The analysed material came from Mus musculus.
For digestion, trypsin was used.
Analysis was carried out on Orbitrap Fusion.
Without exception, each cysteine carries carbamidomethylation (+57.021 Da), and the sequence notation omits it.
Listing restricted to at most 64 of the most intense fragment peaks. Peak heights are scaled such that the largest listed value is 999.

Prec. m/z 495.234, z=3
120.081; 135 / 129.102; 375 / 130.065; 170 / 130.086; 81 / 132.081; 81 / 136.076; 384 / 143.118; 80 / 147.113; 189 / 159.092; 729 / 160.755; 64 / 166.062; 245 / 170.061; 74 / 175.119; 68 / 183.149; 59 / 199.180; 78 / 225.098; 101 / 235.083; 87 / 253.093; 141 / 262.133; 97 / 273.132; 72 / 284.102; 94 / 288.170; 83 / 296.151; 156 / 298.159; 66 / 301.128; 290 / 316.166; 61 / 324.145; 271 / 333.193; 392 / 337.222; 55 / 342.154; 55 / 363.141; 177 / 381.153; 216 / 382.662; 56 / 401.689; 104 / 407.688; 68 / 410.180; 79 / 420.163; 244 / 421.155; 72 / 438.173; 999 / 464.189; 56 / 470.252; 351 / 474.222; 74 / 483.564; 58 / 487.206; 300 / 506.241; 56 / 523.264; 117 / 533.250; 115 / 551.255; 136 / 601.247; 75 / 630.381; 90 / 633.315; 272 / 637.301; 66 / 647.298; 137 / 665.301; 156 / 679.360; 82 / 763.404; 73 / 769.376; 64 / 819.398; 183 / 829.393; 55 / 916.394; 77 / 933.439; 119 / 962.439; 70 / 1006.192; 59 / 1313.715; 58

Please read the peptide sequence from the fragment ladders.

Precursor neutral mass is 1482.680 Da (m/z 495.234, charge state 3+).

Starting from water plus a proton (19.018), the y series reads from the C-terminus:
y1 147.113: +128.095 = K
y2 333.193: +186.080 = W
y3 470.252: +137.059 = H
y4 633.315: +163.063 = Y
y5 819.398: +186.083 = W
y6 933.439: +114.041 = N
Intact peptide (MH+) less the final y ion: 550.25 = an open gap

Start at 1.007 (a proton) and follow the b series from the N-terminus:
b1 166.062: +165.055 = H with the terminal +27.99
b2 253.093: +87.031 = S
b3 381.153: +128.060 = Q
b4 438.173: +57.020 = G
b5 551.255: +113.082 = L/I
b6 665.301: +114.046 = N

The match is [Formyl]-HSQGINWYHWK (calculated mass 1482.679 Da). The mass differences alone cannot distinguish L from I.

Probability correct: 0.90
Fragment assignments: 129.102 y1-H2O, 130.086 y1-NH3, 136.076 imm Y, 147.113 y1, 159.092 imm W, 166.062 b1, 225.098 a2, 235.083 b2-H2O, 253.093 b2, 296.151 internal HW-CO, 301.128 internal NW, 316.166 y2-NH3, 324.145 internal HW, 333.193 y2, 363.141 b3-H2O, 381.153 b3, 401.689 y5-NH3^2+, 410.180 a4, 420.163 b4-H2O, 438.173 b4, 470.252 y3, 487.206 internal WYH, 523.264 a5, 533.250 b5-H2O, 551.255 b5, 633.315 y4, 665.301 b6, 819.398 y5, 933.439 y6